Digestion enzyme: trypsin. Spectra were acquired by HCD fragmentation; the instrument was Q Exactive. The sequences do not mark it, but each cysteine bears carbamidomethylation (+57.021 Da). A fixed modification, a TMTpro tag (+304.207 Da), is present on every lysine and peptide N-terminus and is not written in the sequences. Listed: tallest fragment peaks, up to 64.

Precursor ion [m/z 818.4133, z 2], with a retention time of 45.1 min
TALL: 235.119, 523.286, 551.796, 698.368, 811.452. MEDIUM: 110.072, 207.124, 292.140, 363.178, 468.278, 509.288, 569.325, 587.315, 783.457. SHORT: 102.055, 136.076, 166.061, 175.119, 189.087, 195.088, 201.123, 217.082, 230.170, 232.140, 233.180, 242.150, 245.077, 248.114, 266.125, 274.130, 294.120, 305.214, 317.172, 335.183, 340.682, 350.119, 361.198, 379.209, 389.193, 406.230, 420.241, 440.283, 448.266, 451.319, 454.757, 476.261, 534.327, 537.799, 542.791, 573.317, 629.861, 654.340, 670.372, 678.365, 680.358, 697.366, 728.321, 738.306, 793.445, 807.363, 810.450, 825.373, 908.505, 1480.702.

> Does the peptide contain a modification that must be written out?
No.

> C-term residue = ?
D = aspartate.

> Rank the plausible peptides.
YTELPHGAISED
Est. probability: 99%

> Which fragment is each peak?
350.119 = y3, 728.321 = y7, 825.373 = y8, 468.278 = b1, 569.325 = b2, 698.368 = b3, 811.452 = b4, 908.505 = b5, 523.286 = b6^2, 551.796 = b7^2, 587.315 = b8^2, 245.077 = y2-H2O, 807.363 = y8-H2O, 680.358 = b3-H2O, 793.445 = b4-H2O, 542.791 = b7-H2O^2, 678.365 = b10-H2O^2, 440.283 = a1, 670.372 = a3, 783.457 = a4, 189.087 = internal SE-CO, 195.088 = internal HG, 201.123 = internal IS, 207.124 = internal PH-CO, 217.082 = internal SE, 235.119 = internal PH, 242.150 = internal GAI, 266.125 = internal HGA, 292.140 = internal PHG, 363.178 = internal PHGA, 379.209 = internal HGAI, 476.261 = internal PHGAI, 102.055 = Imm-E, 110.072 = Imm-H, 136.076 = Imm-Y, 305.214 = tag ion